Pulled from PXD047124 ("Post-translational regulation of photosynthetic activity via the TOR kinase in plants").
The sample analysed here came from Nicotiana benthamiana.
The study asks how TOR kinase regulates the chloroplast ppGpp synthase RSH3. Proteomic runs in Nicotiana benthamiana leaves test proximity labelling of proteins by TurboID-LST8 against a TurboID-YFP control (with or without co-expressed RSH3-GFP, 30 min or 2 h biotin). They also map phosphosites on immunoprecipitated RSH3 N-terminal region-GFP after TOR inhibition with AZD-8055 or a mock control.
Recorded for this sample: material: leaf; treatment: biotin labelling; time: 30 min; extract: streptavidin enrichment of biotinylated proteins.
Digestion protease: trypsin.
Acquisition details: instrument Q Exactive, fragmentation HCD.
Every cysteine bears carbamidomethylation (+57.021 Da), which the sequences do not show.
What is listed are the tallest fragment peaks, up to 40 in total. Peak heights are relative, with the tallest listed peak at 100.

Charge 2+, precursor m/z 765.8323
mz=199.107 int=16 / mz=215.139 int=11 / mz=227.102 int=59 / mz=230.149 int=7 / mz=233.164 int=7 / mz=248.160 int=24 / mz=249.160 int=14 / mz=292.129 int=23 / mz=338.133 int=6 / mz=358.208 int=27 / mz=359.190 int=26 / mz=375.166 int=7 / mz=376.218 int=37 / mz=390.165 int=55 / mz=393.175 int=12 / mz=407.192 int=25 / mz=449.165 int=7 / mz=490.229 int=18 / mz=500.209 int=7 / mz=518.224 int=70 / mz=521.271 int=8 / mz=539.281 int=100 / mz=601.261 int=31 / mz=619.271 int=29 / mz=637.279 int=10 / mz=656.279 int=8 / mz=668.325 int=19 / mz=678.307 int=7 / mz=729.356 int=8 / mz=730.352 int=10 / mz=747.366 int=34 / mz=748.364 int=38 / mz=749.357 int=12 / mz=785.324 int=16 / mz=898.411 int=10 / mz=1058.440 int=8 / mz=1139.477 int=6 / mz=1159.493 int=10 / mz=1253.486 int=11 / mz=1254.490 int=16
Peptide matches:
#1 EIETCIECSAYR, 90%
Formula: C62H99N17O24S2 | Error: +0.7 ppm | Bond coverage: 5 of 11 | Residues the ladder does not order: E1-E3, C8-R12
Peak annotations: 215.14 a_2, 656.28 y_5, 785.32 y_6, 898.41 y_7, 1058.44 y_8, 1159.49 y_9